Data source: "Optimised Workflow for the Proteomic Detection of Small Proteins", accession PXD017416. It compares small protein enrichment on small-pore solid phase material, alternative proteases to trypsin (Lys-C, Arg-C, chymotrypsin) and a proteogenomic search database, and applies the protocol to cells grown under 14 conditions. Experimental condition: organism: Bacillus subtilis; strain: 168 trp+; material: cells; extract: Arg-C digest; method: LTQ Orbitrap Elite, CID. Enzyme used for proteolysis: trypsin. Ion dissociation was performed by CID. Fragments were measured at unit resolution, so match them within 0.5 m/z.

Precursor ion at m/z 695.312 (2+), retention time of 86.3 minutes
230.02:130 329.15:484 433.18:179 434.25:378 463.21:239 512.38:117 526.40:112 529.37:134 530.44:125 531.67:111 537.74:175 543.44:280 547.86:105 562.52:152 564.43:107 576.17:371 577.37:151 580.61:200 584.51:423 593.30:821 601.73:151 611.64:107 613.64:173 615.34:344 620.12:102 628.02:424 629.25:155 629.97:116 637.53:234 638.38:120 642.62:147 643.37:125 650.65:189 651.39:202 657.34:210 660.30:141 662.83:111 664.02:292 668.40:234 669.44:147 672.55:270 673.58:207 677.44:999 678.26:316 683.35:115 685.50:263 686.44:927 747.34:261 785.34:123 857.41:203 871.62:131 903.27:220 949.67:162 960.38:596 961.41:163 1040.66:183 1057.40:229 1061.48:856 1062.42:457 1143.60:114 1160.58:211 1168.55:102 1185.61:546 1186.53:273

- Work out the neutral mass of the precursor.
  First m/z − 1.00728, then × 2: 1388.609 Da.

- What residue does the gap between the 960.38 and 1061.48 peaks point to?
  The residue mass of threonine (T) is 101.05, which matches the gap of 101.10.

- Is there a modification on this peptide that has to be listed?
  No, nothing to report.

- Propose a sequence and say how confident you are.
  NDVTGGVNHYQW
Chance of being right: 99%

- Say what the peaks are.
  747.34 is y5; 903.27 is y7; 960.38 is y8; 1061.48 is y9; 1160.58 is y10; 230.02 is b2; 329.15 is b3; 1057.40 is b10; 1185.61 is b11; 593.30 is b11(2+); 1168.55 is b11-17; 615.34 is y4-18 or a7; 686.44 is p-18(2+); 961.41 is y8+i; 1062.42 is y9+i; 1186.53 is b11+i